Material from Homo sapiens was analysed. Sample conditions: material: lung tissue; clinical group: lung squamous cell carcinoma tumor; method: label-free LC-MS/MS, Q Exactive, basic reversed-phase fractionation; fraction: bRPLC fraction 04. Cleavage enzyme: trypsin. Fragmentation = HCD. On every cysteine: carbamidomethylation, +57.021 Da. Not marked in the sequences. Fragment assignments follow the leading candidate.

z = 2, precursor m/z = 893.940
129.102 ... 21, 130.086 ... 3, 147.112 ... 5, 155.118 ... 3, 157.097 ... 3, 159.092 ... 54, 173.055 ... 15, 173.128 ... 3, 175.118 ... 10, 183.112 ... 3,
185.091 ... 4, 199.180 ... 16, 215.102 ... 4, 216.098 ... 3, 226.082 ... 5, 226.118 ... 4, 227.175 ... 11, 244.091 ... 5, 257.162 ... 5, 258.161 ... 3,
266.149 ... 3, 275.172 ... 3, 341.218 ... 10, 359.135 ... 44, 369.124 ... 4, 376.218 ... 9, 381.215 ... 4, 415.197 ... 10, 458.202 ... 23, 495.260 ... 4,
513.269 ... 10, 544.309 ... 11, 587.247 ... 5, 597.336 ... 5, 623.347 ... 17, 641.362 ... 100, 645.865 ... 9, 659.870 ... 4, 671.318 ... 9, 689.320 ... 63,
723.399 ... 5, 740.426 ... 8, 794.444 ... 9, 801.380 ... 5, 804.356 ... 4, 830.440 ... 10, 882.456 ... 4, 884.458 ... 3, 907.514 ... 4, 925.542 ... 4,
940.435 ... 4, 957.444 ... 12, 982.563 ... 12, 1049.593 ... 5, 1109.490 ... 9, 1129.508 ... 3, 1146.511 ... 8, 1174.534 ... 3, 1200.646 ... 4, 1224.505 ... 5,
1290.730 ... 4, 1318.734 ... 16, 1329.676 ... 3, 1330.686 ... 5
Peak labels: 129.102: y1-H2O+; 130.086: y1-NH3+; 147.112: y1+; 159.092: imm W; 173.055: b1+; 257.162: y2-H2O+; 266.149: int. PPA; 275.172: y2+; 359.135: b2+; 376.218: y3+; 415.197: int. WVE; 458.202: b3+; 544.309: y5+; 587.247: b4+; 623.347: y6-H2O+; 641.362: y6+; 723.399: y7-NH3+; 740.426: y7+; 925.542: y9+; 982.563: y10+; 1129.508: b10-NH3+; 1146.511: b10+; 1200.646: y12+; 1329.676: y13+
Hits:
#1 (+43.01)-EWVESMGGKVPPATQK [near certain, 99%]
Formula: C78H123N21O25S
Theoretical neutral mass: 1785.8720 Da